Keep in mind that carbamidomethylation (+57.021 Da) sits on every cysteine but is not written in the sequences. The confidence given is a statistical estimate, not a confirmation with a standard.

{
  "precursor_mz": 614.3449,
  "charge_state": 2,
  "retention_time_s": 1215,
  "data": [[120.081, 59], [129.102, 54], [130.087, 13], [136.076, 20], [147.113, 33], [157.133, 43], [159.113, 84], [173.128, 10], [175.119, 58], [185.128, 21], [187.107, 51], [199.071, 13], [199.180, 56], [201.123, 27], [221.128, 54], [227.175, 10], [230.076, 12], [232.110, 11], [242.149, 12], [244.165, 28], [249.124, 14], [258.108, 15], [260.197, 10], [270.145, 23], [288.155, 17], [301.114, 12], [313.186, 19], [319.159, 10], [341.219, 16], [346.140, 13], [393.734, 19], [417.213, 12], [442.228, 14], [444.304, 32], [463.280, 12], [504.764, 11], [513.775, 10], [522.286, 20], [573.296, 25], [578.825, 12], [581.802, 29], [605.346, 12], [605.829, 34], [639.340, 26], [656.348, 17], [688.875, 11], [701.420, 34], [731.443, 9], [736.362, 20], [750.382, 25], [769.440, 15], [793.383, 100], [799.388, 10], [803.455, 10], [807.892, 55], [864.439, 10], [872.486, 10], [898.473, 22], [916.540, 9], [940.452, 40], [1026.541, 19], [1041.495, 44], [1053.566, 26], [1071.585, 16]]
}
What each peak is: 157.13 a2; 175.12 y1; 185.13 b2; 313.19 b3; 393.73 y6 2+; 442.23 b4; 444.30 y3; 513.78 y8-NH3 2+; 522.29 y8 2+; 578.83 y9 2+; 605.83 prec-NH3 2+; 656.35 y5-NH3; 769.44 y6-NH3; 898.47 y7-NH3; 1026.54 y8-NH3; 1053.57 b9
Likeliest peptide: ALQELNDLRR (99%)
Precursor mass error: +1.7 ppm | Matched intensity: 24% | Bonds covered: 6 of 9 | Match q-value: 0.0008 | Order not fixed by the main ion series: L5-D7, L8-R9

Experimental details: Protease used: trypsin. Fragmented using HCD.